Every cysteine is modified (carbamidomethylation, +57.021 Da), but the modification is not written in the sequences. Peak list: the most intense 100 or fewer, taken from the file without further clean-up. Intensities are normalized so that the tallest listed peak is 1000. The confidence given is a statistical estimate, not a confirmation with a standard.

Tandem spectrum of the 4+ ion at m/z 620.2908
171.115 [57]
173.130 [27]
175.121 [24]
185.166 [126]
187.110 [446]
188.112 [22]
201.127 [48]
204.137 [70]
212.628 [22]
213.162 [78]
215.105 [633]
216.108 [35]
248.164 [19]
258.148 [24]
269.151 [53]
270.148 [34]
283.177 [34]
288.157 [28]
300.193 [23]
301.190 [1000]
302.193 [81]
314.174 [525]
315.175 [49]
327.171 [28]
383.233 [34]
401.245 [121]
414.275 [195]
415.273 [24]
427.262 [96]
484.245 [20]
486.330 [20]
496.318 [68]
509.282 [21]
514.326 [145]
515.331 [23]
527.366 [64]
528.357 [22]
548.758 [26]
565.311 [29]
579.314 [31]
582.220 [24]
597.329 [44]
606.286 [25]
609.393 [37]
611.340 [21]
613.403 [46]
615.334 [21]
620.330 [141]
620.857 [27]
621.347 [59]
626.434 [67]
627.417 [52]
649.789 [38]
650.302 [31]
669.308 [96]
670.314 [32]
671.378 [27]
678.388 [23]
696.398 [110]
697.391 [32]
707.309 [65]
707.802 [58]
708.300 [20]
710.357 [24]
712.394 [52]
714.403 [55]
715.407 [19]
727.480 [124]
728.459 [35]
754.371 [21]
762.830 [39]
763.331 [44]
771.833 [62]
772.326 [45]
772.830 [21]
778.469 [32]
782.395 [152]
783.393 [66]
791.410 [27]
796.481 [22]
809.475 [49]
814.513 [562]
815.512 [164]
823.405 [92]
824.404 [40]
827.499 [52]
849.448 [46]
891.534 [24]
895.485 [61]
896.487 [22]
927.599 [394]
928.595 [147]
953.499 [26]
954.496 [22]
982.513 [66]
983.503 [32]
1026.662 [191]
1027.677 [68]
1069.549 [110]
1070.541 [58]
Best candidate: IKFGDFDIEDSDSCHFNYLR
Assignment confidence: very likely
Alternatives: nothing close
Modifications: only the fixed ones
Monoisotopic mass: 2477.0958 Da
Share of listed intensity explained: 6%
Organism: Homo sapiens
Observed mass: 2477.134 Da
Residues the ladder does not order: I1-D7, S11-D12, S13-C14, N17-L19
Identified fragments: b(7)+ 823.41; y(11)++ 707.31; y(12)++ 771.83; y(5)+ 712.39; y(6)+ 849.45; y(12)-H2O++ iso1 763.33; b(7)+ iso1 824.40; y(12)-H2O++ 762.83; y(10)++ 649.79; y(4)+ 565.31; y(8)++ 548.76; y(1)+ 175.12
Likely also present: GLSSLLCNFTK/2 at m/z 620.33, with b(2)+ 171.12; y(2)+ 248.16; b(3)+ 258.15; y(5)+ 669.31; y(6)+ 782.40; y(7)+ 895.49; y(8)+ 982.51; y(9)+ 1069.55

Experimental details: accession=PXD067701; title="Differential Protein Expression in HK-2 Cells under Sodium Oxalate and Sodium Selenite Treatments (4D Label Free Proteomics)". The sample comes from Homo sapiens. The protease here was trypsin. Precursors were fragmented using HCD; instrument: Q Exactive.